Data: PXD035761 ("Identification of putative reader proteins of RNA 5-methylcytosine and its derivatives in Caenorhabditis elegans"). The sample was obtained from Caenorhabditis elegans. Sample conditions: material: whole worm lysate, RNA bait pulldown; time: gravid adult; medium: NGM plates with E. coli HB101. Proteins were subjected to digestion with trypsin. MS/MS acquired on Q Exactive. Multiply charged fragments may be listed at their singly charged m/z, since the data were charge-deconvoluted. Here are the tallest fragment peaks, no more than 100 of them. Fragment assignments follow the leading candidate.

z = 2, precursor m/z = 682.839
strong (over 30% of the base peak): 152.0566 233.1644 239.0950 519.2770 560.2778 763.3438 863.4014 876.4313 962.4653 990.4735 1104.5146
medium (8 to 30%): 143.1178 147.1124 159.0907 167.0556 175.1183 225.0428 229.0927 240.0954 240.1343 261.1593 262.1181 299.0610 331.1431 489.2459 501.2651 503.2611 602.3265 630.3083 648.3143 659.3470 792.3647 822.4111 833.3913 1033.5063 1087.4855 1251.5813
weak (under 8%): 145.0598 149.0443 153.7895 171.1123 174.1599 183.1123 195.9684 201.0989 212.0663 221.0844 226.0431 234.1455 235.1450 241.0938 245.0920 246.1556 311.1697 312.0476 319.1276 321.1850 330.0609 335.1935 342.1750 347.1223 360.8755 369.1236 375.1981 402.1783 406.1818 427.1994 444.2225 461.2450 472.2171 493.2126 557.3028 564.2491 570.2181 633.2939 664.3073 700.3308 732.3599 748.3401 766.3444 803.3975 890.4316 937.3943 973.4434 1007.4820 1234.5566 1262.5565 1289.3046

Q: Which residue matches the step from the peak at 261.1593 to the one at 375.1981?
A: The step is 114.0388; asparagine (N) has residue mass 114.0429 and matches it.

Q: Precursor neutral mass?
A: 1363.663 Da. Working: subtract the proton mass 1.00728 from the m/z, then multiply by 2.

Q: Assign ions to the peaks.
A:
147.1124: y1
234.1455: y2
335.1935: y3
519.2770: y5
648.3143: y6
763.3438: y7
876.4313: y8
990.4735: y9
1104.5146: y10
1251.5813: y11
261.1593: b2
375.1981: b3
489.2459: b4
602.3265: b5
501.2651: y5-H2O
630.3083: y6-H2O
973.4434: y9-NH3
1087.4855: y10-NH3
1234.5566: y11-NH3
472.2171: b4-NH3
700.3308: b6-NH3
233.1644: a2
201.0989: int NN-CO
229.0927: int NN
262.1181: int FN
342.1750: int NNL

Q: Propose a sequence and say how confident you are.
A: IFNNLDEPSTSK
Reliability: 0.99

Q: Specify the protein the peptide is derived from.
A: Laminin subunit alpha lam-3 (lam-3, G5ECE3), residues 3068 to 3079.

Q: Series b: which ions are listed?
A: b2, b3, b4 and b5.

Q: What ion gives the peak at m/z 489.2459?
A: The ion b4 accounts for m/z 489.2459: the first 4 residues (IFNN), charge 1+.

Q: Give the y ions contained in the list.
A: y1, y2, y3, y5, y6, y7, y8, y9, y10 and y11.